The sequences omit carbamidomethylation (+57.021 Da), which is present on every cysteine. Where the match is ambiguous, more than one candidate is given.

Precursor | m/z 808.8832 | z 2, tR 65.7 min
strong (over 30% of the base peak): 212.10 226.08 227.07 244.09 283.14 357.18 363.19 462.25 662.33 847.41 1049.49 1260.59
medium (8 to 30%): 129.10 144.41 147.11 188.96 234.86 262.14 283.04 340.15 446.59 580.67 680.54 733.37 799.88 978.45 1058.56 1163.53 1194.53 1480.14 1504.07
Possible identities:
1. QDLPNAMNAAEVTDK	0.99
Modified residues: none
Elemental formula: C66H109N19O26S
Intensity explained: 79%
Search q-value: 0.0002
Source protein: Guanylate kinase 1a (GUK1, A0A671TWL3)
Organism: Sparus aurata
Residues whose order the peaks leave open: Q1-D2, A10-E11
Ions assigned: 129.10 y1-H2O; 147.11 y1; 212.10 internal PN; 226.08 b2-H2O; 227.07 b2-NH3; 244.09 b2; 262.14 y2; 283.14 internal PNA; 340.15 b3-NH3; 357.18 b3; 363.19 y3; 462.25 y4; 662.33 y6; 733.37 y7; 799.88 precursor-H2O++; 847.41 y8; 978.45 y9; 1049.49 y10; 1163.53 y11; 1260.59 y12

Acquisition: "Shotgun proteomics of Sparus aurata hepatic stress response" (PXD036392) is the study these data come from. The sample under study is from Sparus aurata. Conditions of this sample: material: liver; trial: hypoxia; time: 48 h. Enzyme used for proteolysis: trypsin. Mass spectrometer: Q Exactive.